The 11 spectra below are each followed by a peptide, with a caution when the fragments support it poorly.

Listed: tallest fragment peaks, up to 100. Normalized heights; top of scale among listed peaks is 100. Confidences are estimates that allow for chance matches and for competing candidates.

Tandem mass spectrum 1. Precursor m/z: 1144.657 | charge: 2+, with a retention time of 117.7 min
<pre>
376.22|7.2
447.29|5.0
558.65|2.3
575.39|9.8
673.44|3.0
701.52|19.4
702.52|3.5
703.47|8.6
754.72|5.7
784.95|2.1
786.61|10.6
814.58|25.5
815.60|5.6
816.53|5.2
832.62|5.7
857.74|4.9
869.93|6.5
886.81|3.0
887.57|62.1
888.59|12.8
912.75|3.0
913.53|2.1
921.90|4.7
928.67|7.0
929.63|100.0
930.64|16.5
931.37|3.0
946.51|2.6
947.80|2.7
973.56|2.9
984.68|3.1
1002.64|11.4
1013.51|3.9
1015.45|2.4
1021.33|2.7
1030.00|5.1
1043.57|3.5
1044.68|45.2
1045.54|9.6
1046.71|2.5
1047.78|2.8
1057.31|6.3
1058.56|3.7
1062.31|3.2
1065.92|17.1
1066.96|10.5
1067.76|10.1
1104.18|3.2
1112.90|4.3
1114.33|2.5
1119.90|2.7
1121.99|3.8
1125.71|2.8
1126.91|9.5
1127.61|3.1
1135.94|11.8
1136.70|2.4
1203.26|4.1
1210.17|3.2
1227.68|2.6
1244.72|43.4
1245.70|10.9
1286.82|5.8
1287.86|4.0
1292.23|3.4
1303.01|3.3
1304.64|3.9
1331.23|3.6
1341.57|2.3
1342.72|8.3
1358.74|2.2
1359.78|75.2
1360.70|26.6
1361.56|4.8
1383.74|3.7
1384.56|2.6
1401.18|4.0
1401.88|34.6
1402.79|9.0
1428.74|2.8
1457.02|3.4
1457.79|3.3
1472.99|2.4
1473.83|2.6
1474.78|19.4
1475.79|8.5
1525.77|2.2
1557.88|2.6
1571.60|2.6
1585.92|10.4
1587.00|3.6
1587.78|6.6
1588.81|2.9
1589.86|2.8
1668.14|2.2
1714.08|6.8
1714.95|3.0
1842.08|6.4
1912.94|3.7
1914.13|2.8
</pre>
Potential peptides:
1) [TMT6plex]-NK[TMT6plex]LN[Deamidated]DLEDALQQAK[TMT6plex] (0.98)
Modified residues: a TMT 6/10/11-plex tag on the N-terminus, a TMT 6/10/11-plex tag on K2, deamidation on N4 and a TMT 6/10/11-plex tag on K14 | Molecular formula: C91[13C]12H173N22[15N]3O32 | Share of listed intensity explained: 74% | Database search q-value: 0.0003
Explained peaks: 376.22 -> y1 | 447.29 -> y2 | 575.39 -> y3 | 673.44 -> a2 | 701.52 -> b2 | 702.52 -> b2 isotope | 703.47 -> y4 | 786.61 -> a3 | 814.58 -> b3 | 815.60 -> b3 isotope | 816.53 -> y5 | 887.57 -> y6 | 888.59 -> y6 isotope | 929.63 -> b4 | 930.64 -> b4 isotope | 984.68 -> y7-H2O | 1002.64 -> y7 | 1044.68 -> b5 | 1045.54 -> b5 isotope | 1135.94 -> precursor-H2O++ | 1227.68 -> y9-NH3 | 1244.72 -> y9 | 1245.70 -> y9 isotope | 1286.82 -> b7 | 1287.86 -> b7 isotope | 1342.72 -> y10-NH3 | 1359.78 -> y10 | 1360.70 -> y10 isotope | 1383.74 -> b8-H2O | 1384.56 -> b8-H2O isotope | 1401.88 -> b8 | 1402.79 -> b8 isotope | 1474.78 -> y11 | 1475.79 -> y11 isotope | 1557.88 -> a10 | 1585.92 -> b10 | 1587.00 -> b10 isotope | 1714.08 -> b11 | 1714.95 -> b11 isotope | 1842.08 -> b12 | 1912.94 -> b13 | 1914.13 -> b13 isotope

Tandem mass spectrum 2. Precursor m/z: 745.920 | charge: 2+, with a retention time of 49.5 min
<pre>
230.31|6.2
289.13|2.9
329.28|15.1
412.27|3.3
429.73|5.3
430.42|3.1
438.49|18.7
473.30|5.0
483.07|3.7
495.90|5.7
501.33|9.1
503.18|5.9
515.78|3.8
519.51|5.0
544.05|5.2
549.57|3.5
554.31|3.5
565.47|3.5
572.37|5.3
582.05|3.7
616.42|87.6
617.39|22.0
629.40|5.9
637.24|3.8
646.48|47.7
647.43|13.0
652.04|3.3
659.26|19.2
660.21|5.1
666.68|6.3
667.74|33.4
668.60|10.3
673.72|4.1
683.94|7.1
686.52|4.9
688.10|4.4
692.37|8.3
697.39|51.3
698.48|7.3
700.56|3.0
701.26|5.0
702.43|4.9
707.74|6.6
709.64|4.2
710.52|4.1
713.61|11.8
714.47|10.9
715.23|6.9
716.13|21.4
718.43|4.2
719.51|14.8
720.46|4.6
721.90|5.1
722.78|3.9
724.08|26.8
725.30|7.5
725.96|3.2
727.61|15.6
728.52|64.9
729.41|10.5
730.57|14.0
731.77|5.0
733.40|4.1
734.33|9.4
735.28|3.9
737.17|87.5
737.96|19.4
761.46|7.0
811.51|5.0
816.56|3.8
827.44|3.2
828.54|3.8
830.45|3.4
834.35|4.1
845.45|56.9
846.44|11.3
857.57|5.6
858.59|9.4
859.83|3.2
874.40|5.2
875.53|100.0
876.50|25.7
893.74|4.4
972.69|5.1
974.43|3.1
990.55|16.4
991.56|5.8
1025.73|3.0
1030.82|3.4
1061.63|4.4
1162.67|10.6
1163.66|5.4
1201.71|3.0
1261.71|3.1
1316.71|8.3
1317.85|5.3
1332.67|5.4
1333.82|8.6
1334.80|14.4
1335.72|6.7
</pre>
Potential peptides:
1) [TMT6plex]-VTAN[Deamidated]NDK[TMT6plex]NR (0.99)
Modified residues: a TMT 6/10/11-plex tag on the N-terminus, deamidation on N4 and a TMT 6/10/11-plex tag on K7 | Molecular formula: C56[13C]8H109N17[15N]2O21 | Share of listed intensity explained: 51% | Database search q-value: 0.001
Explained peaks: 289.13 -> y2 | 329.28 -> b1 | 412.27 -> b2-H2O | 430.42 -> b2 | 438.49 -> y5++ | 473.30 -> a3 | 501.33 -> b3 | 616.42 -> b4 | 617.39 -> b4 isotope | 629.40 -> y3-NH3 | 646.48 -> y3 | 647.43 -> y3 isotope | 730.57 -> b5 | 731.77 -> b5 isotope | 737.17 -> precursor-H2O++ | 761.46 -> y4 | 827.44 -> b6-H2O | 845.45 -> b6 | 846.44 -> b6 isotope | 857.57 -> y5-H2O | 858.59 -> y5-NH3 | 875.53 -> y5 | 876.50 -> y5 isotope | 990.55 -> y6 | 991.56 -> y6 isotope | 1061.63 -> y7 | 1162.67 -> y8 | 1163.66 -> y8 isotope | 1316.71 -> b8 | 1317.85 -> b8 isotope

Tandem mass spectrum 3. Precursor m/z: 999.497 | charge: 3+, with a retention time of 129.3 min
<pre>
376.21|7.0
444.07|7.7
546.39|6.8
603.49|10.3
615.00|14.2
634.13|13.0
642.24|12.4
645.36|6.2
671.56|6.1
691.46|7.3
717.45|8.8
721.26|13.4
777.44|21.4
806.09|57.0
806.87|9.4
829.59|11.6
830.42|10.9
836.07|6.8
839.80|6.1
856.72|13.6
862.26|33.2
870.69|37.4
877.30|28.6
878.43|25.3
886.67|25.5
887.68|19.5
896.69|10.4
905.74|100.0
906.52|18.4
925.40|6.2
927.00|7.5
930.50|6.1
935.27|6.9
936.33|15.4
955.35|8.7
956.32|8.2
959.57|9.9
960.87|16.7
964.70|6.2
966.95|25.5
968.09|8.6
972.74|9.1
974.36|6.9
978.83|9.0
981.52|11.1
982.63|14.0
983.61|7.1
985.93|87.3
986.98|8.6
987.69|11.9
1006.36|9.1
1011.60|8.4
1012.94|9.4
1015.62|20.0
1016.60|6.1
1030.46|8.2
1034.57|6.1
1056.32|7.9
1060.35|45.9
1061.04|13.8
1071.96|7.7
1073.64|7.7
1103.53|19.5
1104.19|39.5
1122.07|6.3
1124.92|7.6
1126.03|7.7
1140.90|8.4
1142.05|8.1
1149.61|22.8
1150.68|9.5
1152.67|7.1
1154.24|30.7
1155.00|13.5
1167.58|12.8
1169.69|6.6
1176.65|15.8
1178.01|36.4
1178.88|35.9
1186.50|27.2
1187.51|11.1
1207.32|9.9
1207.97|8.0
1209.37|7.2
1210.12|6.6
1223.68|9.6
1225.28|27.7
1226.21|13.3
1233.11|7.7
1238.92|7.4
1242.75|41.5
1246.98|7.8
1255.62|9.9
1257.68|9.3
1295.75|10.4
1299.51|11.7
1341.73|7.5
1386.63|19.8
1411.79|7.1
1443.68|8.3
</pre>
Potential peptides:
1) GDINIEGPSM[Oxidation]NIEGPDLNVEGPEGGLK[TMT6plex] (0.85)
2) GDINIEGP[Oxidation]SMNIEGPDLNVEGPEGGLK[TMT6plex] (0.10)
Modified residues: oxidation on M10 and a TMT 6/10/11-plex tag on K27 | Molecular formula: C124[13C]4H207N32[15N]O47S | Share of listed intensity explained: 27% | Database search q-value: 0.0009
Explained peaks, taking the likeliest candidate: 376.21 -> y1 | 546.39 -> y3 | 603.49 -> y4 | 615.00 -> y10++ | 642.24 -> b6 | 777.44 -> y13++ | 806.09 -> y14++ | 829.59 -> y6 | 870.69 -> y15++ | 886.67 -> y7 | 927.00 -> y16++ | 982.63 -> b19-H2O++ | 1015.62 -> y8 | 1016.60 -> y8 isotope | 1030.46 -> b10 | 1056.32 -> b20++ | 1149.61 -> y20++ | 1178.01 -> y21++ | 1242.75 -> y22++ | 1257.68 -> b12 | 1299.51 -> y23++ | 1341.73 -> y11 | 1386.63 -> b13 | 1443.68 -> b14

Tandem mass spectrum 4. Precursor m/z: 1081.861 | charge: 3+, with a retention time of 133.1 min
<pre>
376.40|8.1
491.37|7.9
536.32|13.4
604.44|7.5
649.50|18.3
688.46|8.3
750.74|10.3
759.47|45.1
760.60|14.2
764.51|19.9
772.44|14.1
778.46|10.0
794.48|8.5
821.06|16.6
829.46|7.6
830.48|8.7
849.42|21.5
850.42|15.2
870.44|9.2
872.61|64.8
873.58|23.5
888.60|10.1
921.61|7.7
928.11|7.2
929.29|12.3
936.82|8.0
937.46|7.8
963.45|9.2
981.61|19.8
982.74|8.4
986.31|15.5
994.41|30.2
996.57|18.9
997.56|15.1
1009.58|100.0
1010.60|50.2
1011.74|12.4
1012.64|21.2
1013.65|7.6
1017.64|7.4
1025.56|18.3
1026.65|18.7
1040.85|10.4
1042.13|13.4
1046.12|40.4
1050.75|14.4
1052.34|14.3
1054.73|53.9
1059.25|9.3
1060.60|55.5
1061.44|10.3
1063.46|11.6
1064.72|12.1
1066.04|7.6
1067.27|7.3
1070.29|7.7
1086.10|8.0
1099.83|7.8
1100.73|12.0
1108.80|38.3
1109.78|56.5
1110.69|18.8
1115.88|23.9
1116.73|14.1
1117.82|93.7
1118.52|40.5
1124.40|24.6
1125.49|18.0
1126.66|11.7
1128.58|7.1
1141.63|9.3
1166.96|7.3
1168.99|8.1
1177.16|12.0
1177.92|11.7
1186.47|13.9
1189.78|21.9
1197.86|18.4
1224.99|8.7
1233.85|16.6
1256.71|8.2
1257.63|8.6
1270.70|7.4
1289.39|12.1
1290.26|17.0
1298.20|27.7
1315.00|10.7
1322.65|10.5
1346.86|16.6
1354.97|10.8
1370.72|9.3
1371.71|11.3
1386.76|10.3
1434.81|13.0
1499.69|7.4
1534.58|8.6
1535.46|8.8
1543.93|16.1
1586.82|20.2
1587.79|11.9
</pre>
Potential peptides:
1) [TMT6plex]-TSAAQAIHP[Oxidation]GC[Carbamidomethyl]GFLSEN[Deamidated]MEFAELC[Carbamidomethyl]K[TMT6plex] (0.95)
Modified residues: a TMT 6/10/11-plex tag on the N-terminus, oxidation on P9, carbamidomethylation on C11, deamidation on N17, carbamidomethylation on C24 and a TMT 6/10/11-plex tag on K25 | Molecular formula: C134[13C]8H221N33[15N]2O45S3 | Share of listed intensity explained: 39%
Explained peaks: 376.40 -> y1 | 536.32 -> y2 | 649.50 -> y3 | 688.46 -> b5 | 759.47 -> b6 | 760.60 -> b6 isotope | 772.44 -> b13++ | 778.46 -> y4 | 794.48 -> y11++ | 849.42 -> y5 | 850.42 -> y5 isotope | 872.61 -> b15++ or b7 | 928.11 -> b16-H2O++ | 981.61 -> a8 | 994.41 -> b17++ | 996.57 -> y6 | 997.56 -> y6 isotope | 1009.58 -> b8 | 1010.60 -> b8 isotope | 1117.82 -> y17++ | 1186.47 -> y18++ | 1233.85 -> b21++ | 1256.71 -> y8 | 1298.20 -> b22++ | 1322.65 -> b11-NH3 | 1354.97 -> b23++ | 1371.71 -> y9 | 1434.81 -> b24++ | 1587.79 -> y11

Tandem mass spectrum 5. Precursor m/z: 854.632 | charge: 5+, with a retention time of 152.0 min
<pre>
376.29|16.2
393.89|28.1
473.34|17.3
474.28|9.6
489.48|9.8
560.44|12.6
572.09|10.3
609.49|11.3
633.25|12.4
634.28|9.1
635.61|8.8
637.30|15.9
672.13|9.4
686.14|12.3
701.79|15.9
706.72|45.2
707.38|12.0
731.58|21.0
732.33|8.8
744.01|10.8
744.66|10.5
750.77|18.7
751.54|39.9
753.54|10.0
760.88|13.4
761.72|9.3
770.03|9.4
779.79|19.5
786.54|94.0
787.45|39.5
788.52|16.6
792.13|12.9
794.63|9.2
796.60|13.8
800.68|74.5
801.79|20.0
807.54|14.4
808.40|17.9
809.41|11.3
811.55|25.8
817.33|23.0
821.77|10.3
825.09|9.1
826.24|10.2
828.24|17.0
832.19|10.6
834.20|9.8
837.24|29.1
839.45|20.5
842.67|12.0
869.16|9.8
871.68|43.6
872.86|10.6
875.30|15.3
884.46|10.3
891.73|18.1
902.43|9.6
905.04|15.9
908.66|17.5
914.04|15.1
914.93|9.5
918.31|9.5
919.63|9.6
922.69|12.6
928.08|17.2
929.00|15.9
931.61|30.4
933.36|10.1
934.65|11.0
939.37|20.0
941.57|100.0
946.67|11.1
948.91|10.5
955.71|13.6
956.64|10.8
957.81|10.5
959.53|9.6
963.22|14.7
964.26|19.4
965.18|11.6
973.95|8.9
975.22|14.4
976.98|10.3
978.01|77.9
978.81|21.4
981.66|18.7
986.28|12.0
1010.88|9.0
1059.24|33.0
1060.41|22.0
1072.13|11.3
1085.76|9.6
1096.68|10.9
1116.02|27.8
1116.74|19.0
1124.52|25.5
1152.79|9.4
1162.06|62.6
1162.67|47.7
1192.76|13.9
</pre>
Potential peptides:
1) [TMT6plex]-IRPLGFTEEVEVILQYIC[Carbamidomethyl]EC[Carbamidomethyl]EC[Carbamidomethyl]QSEGIPESPK[TMT6plex] as its M+1 isotope (0.80)
Explained peaks: 376.29 -> y1 | 473.34 -> y2 | 560.44 -> y3 | 786.54 -> y5 | 787.45 -> y5 isotope | 800.68 -> b12++ | 978.01 -> b15++ | 1059.24 -> b16++

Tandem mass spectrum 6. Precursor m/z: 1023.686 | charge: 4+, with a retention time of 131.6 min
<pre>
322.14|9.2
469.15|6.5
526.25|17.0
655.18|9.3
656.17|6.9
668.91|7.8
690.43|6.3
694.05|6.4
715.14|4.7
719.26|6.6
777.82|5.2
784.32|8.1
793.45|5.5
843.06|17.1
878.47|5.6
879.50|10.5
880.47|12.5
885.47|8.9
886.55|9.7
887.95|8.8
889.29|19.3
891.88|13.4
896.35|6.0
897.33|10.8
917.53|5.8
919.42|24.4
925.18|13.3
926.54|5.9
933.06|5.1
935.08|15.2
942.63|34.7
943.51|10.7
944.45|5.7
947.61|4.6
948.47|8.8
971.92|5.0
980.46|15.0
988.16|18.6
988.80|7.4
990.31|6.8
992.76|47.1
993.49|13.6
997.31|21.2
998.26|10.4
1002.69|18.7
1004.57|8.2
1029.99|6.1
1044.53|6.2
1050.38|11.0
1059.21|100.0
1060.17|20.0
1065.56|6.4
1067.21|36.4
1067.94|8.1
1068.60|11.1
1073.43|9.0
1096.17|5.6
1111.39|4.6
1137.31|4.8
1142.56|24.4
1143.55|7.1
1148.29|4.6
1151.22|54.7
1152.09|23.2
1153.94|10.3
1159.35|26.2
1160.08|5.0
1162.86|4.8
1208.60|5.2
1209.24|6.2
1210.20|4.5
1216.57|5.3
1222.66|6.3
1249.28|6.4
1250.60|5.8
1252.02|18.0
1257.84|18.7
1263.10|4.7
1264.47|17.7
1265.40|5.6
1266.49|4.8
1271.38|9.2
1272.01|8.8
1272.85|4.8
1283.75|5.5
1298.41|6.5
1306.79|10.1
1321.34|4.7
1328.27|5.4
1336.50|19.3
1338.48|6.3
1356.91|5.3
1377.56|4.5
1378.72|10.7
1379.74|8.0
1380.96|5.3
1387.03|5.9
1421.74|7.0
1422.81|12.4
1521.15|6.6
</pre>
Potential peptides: unassigned

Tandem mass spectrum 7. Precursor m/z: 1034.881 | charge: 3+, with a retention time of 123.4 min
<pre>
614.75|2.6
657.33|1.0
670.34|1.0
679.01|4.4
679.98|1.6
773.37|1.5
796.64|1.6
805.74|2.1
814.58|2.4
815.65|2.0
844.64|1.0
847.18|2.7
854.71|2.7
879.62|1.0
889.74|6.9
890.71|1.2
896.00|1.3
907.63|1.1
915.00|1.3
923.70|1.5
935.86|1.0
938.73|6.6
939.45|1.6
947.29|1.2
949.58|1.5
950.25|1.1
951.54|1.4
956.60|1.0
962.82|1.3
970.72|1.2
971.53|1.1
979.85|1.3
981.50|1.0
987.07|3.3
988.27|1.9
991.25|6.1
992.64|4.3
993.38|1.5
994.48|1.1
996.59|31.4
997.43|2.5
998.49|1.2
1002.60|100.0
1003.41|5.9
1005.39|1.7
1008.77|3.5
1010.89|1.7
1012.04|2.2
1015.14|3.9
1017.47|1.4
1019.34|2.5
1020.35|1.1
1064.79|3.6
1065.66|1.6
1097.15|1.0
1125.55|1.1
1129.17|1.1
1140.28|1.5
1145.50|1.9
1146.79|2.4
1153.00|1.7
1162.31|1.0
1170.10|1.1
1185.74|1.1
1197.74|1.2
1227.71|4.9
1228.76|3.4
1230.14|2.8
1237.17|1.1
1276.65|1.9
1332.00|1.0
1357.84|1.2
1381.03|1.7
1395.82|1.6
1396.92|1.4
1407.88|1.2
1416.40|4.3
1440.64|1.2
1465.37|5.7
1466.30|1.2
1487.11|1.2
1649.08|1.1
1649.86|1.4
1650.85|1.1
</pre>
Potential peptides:
1) [TMT6plex]-LTIQEHLYPAPSS[Phospho]PEK[TMT6plex]EQLLDR (0.80)
2) [TMT6plex]-LTIQEHLYPAPS[Phospho]SPEK[TMT6plex]EQLLDR (0.15)
Explained peaks, taking the likeliest candidate: 679.01 -> y9++ | 814.58 -> b5 | 889.74 -> y14-H3PO4++ | 987.07 -> b15++ | 1002.60 -> precursor-H3PO4+++ | 1064.79 -> b7 | 1065.66 -> b7 isotope | 1227.71 -> b8 | 1228.76 -> b8 isotope | 1230.14 -> b17++

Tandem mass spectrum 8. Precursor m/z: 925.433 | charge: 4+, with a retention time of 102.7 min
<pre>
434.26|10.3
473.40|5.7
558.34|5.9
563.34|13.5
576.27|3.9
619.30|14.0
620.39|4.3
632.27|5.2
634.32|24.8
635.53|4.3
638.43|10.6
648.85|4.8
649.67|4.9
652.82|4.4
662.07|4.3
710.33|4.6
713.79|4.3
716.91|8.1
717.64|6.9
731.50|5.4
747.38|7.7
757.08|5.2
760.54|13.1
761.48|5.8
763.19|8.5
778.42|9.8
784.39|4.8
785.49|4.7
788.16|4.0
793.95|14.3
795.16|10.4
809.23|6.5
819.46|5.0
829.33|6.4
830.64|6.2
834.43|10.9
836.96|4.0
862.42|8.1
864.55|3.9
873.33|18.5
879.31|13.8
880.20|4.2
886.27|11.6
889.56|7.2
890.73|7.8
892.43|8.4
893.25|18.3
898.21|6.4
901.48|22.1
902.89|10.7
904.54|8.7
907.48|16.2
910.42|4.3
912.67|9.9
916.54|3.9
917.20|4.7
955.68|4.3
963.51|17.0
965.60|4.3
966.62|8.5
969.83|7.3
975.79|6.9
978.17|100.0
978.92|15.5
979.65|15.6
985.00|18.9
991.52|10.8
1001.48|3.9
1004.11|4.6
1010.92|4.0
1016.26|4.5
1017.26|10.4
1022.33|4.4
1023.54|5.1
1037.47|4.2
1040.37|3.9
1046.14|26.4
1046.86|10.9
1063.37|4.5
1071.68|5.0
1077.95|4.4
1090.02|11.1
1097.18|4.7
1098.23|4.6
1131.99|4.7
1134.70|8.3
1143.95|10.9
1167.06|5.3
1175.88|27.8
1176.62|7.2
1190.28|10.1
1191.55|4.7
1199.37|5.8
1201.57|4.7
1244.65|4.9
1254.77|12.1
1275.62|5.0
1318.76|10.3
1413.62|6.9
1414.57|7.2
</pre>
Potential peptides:
1) [TMT6plex]-SSSQPSSC[Carbamidomethyl]C[Carbamidomethyl]SDPSK[TMT6plex]PGGN[Deamidated]VEGATQSLAEQMR (0.70)
2) [TMT6plex]-SSSQ[Deamidated]PSSC[Carbamidomethyl]C[Carbamidomethyl]SDPSK[TMT6plex]PGGNVEGATQSLAEQMR (0.20)
Explained peaks, taking the likeliest candidate: 434.26 -> y3 | 563.34 -> y4 | 619.30 -> b4 | 620.39 -> b4 isotope | 634.32 -> y5 | 747.38 -> y6 | 763.19 -> y20+++ | 834.43 -> y7 | 862.42 -> a7 | 873.33 -> y17++ or b7-NH3 | 1134.70 -> y10 | 1143.95 -> y20++ | 1190.28 -> b19++ | 1191.55 -> y11 | 1201.57 -> y21++ | 1254.77 -> b20++ | 1318.76 -> b22++

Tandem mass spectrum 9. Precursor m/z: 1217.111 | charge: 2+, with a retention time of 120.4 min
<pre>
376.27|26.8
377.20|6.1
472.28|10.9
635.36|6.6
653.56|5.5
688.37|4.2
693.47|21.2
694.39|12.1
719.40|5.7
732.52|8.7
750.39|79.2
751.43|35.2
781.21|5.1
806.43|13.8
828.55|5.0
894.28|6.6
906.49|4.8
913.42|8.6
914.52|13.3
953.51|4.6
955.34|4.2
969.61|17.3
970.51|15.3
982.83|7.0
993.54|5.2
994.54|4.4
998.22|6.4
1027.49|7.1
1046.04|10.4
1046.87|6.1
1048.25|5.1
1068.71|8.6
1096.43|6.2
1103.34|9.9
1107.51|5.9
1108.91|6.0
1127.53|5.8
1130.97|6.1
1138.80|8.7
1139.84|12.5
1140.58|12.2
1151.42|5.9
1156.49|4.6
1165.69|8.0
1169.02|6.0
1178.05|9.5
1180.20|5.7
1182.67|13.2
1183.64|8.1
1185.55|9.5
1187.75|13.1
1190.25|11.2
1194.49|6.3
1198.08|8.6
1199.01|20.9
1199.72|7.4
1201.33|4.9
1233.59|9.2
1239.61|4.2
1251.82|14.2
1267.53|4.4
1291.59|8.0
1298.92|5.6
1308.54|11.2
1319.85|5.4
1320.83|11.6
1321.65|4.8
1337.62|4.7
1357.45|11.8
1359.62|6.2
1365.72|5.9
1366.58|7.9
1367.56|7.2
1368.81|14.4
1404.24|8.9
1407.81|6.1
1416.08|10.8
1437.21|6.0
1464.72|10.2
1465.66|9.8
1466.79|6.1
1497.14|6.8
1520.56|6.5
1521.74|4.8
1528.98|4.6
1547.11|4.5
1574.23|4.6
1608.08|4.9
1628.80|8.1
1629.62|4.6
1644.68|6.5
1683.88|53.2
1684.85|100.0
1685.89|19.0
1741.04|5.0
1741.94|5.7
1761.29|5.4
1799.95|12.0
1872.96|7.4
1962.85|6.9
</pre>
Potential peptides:
1) [TMT6plex]-LEYN[Deamidated]YNSHNVYIMADK[TMT6plex] (0.98)
Modified residues: a TMT 6/10/11-plex tag on the N-terminus, deamidation on N4 and a TMT 6/10/11-plex tag on K16 | Molecular formula: C104[13C]8H167N23[15N]2O33S | Share of listed intensity explained: 38% | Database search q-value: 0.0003
Explained peaks: 376.27 -> y1 | 377.20 -> y1 isotope | 472.28 -> b2 | 635.36 -> b3 | 693.47 -> y4 | 694.39 -> y4 isotope | 732.52 -> b4-H2O | 750.39 -> b4 | 751.43 -> b4 isotope | 806.43 -> y5 | 913.42 -> b5 | 969.61 -> y6 | 1027.49 -> b6 | 1046.04 -> y15++ | 1068.71 -> y7 | 1165.69 -> y8-NH3 | 1182.67 -> y8 | 1183.64 -> y8 isotope | 1233.59 -> b8-H2O | 1319.85 -> y9 | 1337.62 -> a9 | 1365.72 -> b9 | 1464.72 -> b10 | 1465.66 -> b10 isotope | 1683.88 -> y12

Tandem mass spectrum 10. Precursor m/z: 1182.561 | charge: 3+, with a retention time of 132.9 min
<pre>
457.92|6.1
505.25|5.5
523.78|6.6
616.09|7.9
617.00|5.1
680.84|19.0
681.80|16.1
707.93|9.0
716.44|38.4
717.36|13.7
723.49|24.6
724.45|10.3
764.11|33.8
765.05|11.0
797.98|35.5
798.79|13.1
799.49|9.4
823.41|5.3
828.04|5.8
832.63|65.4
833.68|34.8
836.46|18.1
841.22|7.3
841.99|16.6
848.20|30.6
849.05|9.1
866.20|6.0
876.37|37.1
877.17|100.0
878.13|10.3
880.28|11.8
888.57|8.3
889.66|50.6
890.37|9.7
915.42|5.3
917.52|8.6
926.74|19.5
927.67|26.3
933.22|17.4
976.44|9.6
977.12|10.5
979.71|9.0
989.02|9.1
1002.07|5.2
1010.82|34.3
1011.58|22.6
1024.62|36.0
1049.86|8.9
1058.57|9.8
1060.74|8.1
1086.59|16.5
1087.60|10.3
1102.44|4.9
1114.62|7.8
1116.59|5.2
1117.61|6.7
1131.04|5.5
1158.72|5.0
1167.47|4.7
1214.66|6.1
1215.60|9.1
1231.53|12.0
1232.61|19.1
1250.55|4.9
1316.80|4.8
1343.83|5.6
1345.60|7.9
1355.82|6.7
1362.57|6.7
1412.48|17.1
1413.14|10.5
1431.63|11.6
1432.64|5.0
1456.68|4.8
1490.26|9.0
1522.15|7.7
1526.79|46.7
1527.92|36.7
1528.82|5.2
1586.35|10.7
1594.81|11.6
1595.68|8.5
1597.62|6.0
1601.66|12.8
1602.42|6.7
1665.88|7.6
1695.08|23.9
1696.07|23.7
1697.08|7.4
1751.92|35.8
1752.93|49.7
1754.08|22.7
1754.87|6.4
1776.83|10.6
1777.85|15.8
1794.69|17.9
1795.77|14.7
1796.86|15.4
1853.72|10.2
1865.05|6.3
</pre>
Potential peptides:
1) [TMT6plex]-N[Deamidated]SMHVDMADEAYSIGPAPSQQSYLSMEK[TMT6plex] (0.65)
Explained peaks: 457.92 -> b6++ | 505.25 -> y2 | 680.84 -> b10++ | 716.44 -> b11++ | 723.49 -> y4 | 724.45 -> y4 isotope | 764.11 -> y11++ | 797.98 -> b12++ | 799.49 -> b5 | 836.46 -> y5 | 848.20 -> y13++ | 876.37 -> y14++ | 917.52 -> b15-H2O++ | 926.74 -> b15++ | 933.22 -> y15++ | 976.44 -> y16++ | 1010.82 -> b17++ | 1086.59 -> y7 | 1087.60 -> y7 isotope | 1102.44 -> b19++ | 1116.59 -> b8 | 1214.66 -> y8 | 1215.60 -> y20++ | 1231.53 -> b9 | 1316.80 -> y22++ | 1355.82 -> b23++ | 1412.48 -> b24++ | 1431.63 -> b11 | 1432.64 -> b11 isotope | 1526.79 -> y11 | 1527.92 -> y11 isotope | 1594.81 -> b12 | 1595.68 -> b12 isotope | 1601.66 -> y27++ | 1695.08 -> y13 | 1696.07 -> y13 isotope | 1751.92 -> y14 | 1776.83 -> b14-H2O | 1794.69 -> b14 | 1795.77 -> b14 isotope | 1865.05 -> y15

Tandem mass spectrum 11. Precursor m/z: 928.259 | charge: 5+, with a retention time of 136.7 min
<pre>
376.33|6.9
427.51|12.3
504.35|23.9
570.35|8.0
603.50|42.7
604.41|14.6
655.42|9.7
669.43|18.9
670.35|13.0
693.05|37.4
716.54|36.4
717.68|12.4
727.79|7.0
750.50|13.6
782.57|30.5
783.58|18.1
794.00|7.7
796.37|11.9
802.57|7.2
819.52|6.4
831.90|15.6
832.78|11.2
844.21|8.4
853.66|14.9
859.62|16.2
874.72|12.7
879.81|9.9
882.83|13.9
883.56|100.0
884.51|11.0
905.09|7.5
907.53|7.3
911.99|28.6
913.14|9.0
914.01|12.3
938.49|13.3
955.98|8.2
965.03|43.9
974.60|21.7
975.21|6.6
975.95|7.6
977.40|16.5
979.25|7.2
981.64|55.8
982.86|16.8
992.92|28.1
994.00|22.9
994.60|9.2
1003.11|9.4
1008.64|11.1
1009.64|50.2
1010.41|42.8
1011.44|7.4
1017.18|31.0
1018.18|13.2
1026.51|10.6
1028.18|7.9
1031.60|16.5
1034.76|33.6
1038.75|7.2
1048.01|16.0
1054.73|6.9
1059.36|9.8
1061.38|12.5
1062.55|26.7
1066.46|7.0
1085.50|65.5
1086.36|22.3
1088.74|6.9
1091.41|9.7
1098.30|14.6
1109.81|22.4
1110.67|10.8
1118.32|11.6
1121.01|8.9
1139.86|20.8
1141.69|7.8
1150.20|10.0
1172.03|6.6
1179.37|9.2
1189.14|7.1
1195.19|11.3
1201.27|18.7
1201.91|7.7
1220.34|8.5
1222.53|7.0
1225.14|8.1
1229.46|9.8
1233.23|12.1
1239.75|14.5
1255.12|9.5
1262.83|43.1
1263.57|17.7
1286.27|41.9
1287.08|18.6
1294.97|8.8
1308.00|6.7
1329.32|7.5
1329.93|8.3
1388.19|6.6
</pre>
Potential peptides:
1) [TMT6plex]-LGGIVLPN[Deamidated]DGQC[Carbamidomethyl]HLENNMYTMSHYYDYPSIAHLVQK[TMT6plex] (0.85)
Modified residues: a TMT 6/10/11-plex tag on the N-terminus, deamidation on N8, carbamidomethylation on C12 and a TMT 6/10/11-plex tag on K36 | Molecular formula: C201[13C]8H316N50[15N]2O61S3 | Share of listed intensity explained: 26% | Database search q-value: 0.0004
Explained peaks: 376.33 -> y1 | 427.51 -> y5++ | 504.35 -> y2 | 570.35 -> b4 | 603.50 -> y3 | 604.41 -> y3 isotope | 669.43 -> b5 | 693.05 -> y10++ | 716.54 -> y4 | 717.68 -> y4 isotope | 750.50 -> y11++ | 782.57 -> b6 | 783.58 -> b6 isotope | 853.66 -> y5 | 907.53 -> y6-NH3 | 974.60 -> b16++ | 994.60 -> b8 | 1031.60 -> b17++ | 1085.50 -> b26+++ | 1141.69 -> y17++ | 1229.46 -> b20++ | 1329.32 -> b22-H2O++

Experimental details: The material is from Homo sapiens. Enzyme used for proteolysis: trypsin. Instrument: Orbitrap Fusion, CID. MS2 resolution: low (0.5 m/z tolerance).